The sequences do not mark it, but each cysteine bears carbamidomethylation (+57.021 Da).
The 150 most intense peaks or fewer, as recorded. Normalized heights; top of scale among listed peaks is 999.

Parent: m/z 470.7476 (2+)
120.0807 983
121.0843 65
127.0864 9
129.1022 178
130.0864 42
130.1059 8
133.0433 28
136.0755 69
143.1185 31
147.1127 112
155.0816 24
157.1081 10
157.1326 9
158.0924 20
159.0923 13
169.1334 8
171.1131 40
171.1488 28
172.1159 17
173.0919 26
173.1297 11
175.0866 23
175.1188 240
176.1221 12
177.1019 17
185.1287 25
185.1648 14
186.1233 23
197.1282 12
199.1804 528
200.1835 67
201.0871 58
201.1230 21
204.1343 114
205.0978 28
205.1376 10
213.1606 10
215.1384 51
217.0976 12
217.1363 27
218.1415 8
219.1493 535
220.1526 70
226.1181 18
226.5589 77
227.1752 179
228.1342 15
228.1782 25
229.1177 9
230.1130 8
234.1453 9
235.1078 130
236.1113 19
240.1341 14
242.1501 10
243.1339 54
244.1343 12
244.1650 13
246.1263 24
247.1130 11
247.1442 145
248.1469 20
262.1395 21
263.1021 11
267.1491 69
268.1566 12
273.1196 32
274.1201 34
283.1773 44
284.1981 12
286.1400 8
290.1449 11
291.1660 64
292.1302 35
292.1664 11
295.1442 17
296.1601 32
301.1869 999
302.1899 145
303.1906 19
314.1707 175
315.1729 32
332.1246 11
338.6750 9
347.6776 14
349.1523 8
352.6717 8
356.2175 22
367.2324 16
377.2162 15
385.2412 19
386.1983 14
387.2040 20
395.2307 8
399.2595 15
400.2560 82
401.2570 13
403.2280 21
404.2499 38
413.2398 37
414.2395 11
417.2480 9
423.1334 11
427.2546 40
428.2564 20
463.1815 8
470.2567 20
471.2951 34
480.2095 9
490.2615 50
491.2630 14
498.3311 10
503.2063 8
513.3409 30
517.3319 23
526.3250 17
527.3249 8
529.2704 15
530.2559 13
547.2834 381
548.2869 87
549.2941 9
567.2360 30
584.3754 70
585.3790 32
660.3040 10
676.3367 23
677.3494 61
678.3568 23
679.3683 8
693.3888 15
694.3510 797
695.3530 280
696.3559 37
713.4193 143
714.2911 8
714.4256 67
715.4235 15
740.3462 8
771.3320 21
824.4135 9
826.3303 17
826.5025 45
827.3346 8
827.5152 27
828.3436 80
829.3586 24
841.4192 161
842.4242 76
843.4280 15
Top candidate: VFFGSIDR
Confidence: 0.99
Precursor mass error: -0.8 ppm; Bonds covered: 7 of 7; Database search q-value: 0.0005; Protein's organism: Fervidobacterium pennivorans; Order not fixed by the main ion series: none
Peak labels: y1 at 175.1188, y2 at 290.1449, y3 at 403.2280, y4 at 490.2615, y5 at 547.2834, y6 at 694.3510, y6²⁺ at 347.6776, y7 at 841.4192, b2 at 247.1442, y1-H2O at 157.1081, y1-NH3 at 158.0924, y2-NH3 at 273.1196, y5-H2O at 529.2704, y5-NH3 at 530.2559, y6-H2O at 676.3367, y6-H2O²⁺ at 338.6750, a2 at 219.1493, internal SI-CO at 173.1297, internal FG-CO at 177.1019, internal SI at 201.1230, internal FG at 205.0978, internal ID at 229.1177, internal FF-CO at 267.1491, internal FGS-H2O at 274.1201, internal FGS at 292.1302, internal FF at 295.1442, imm F at 120.0807, imm F iso1 at 121.0843, y1 iso1 at 176.1221, a2 iso1 at 220.1526, b2 iso1 at 248.1469, y4 iso1 at 491.2630, y5 iso1 at 548.2869, y5 iso2 at 549.2941, y6 iso1 at 695.3530, y6 iso2 at 696.3559, y7 iso1 at 842.4242, y7 iso2 at 843.4280
Another precursor seems to contribute: ILEALVPGK/2 at m/z 470.30, with y1 at 147.1127, y2 at 204.1343, b2 at 227.1752, y3 at 301.1869, b3 at 356.2175, y4 at 400.2560, b4 at 427.2546, y5 at 513.3409, y6 at 584.3754, y7 at 713.4193, y8 at 826.5025

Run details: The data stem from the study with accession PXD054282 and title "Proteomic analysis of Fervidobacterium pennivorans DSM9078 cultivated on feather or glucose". Sample: Fervidobacterium pennivorans DSM 9078. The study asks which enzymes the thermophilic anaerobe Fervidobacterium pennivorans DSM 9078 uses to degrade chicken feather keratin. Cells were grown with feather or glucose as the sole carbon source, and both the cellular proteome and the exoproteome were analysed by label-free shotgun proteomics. Conditions of this sample: strain: DSM 9078; genome: CP003260. The digestion used trypsin. The measurements were made on Orbitrap Exploris 480.